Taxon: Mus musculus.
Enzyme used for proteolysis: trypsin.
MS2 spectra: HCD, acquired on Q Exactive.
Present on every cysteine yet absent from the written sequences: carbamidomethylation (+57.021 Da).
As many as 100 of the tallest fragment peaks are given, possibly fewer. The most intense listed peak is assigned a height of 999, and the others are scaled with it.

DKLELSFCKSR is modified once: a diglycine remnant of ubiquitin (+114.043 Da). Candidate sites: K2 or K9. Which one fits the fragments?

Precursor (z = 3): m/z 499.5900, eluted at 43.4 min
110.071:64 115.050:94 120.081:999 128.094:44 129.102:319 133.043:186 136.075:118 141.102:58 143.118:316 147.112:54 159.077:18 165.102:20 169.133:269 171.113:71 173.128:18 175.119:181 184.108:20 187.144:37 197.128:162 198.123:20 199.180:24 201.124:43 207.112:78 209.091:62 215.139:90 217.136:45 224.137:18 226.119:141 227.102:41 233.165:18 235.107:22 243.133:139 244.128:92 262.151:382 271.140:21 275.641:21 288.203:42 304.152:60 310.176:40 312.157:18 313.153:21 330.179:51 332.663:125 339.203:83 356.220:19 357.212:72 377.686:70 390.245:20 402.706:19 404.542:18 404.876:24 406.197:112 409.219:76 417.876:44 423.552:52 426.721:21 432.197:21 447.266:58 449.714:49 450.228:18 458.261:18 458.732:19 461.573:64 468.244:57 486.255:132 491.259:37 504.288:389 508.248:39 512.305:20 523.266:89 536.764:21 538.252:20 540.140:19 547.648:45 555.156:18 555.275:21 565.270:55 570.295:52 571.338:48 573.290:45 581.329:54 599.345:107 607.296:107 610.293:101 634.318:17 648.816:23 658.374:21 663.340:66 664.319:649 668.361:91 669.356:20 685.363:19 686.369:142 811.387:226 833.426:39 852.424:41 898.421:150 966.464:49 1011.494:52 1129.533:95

Putting the modification on K9 matches y3 at 504.288, y4 at 664.319 and y5 at 811.387; putting it on K2 does not. K9 bears the modification, and the peptide is DKLELSFCK(gg)SR.

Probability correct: 0.99
Assigned peaks: 120.081: imm(F), 133.043: imm(C(cam)), 173.128: int LS-CO, 175.119: y1, 201.124: int LS, 207.112: int SF-CO, 215.139: int LE-CO, 226.119: b2-H2O, 227.102: b2-NH3, 235.107: int SF, 243.133: int LE, 244.128: b2, 262.151: y2, 330.179: int K(gg)S, 332.663: y4++, 339.203: b3-H2O, 356.220: int LEL, 357.212: b3, 406.197: y5++, 449.714: y6++, 458.261: a4, 468.244: b4-H2O, 486.255: b4, 504.288: y3, 581.329: b5-H2O, 599.345: b5, 658.374: a6, 664.319: y4, 668.361: b6-H2O, 686.369: b6, 811.387: y5, 898.421: y6, 1011.494: y7